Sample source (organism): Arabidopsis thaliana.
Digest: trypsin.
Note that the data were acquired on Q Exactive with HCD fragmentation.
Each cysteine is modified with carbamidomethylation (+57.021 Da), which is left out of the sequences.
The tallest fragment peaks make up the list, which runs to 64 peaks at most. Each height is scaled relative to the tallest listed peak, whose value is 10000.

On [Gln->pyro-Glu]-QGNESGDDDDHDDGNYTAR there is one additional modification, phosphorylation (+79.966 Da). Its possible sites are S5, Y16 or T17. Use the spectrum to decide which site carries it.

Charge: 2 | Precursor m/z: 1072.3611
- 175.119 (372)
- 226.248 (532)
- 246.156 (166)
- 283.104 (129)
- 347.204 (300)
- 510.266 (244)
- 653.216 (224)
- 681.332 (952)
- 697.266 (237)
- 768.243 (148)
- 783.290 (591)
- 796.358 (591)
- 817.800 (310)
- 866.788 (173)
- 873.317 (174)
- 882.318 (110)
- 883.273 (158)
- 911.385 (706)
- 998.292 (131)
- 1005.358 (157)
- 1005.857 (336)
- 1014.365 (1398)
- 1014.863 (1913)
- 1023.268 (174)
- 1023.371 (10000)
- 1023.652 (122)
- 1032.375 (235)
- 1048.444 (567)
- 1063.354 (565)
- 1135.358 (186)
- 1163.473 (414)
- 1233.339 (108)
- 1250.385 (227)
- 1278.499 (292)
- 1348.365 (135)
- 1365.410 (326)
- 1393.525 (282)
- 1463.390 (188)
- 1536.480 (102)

With the modification at S5, the peptide reads [Gln->pyro-Glu]-QGNES[Phospho]GDDDDHDDGNYTAR. A modification at S5 accounts for y6 at 681.332, y14^2 at 783.290 and y8 at 911.385, whereas one at Y16 does not. Ion(s) y6 at 681.332, y14^2 at 783.290 and y8 at 911.385: match for S5, no match for T17.

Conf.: confident
Peak identities: {"y1": 175.119, "y2": 246.156, "y3": 347.204, "y4": 510.266, "y6": 681.332, "y7": 796.358, "y8": 911.385, "y9": 1048.444, "y10": 1163.473, "y11": 1278.499, "y12": 1393.525, "y12^2": 697.266, "y14^2": 783.290, "y15^2": 866.788, "b3": 283.104, "b11": 1233.339, "b12": 1348.365, "b13": 1463.390, "y15-H3PO4^2": 817.800, "y16-H3PO4^2": 882.318, "b7-H3PO4": 653.216, "b8-H3PO4": 768.243, "b9-H3PO4": 883.273, "b10-H3PO4": 998.292, "b11-H3PO4": 1135.358, "b12-H3PO4": 1250.385, "b13-H3PO4": 1365.410, "b15-H3PO4": 1536.480, "precursor-H3PO4^2": 1023.371, "precursor-H2O^2": 1063.354}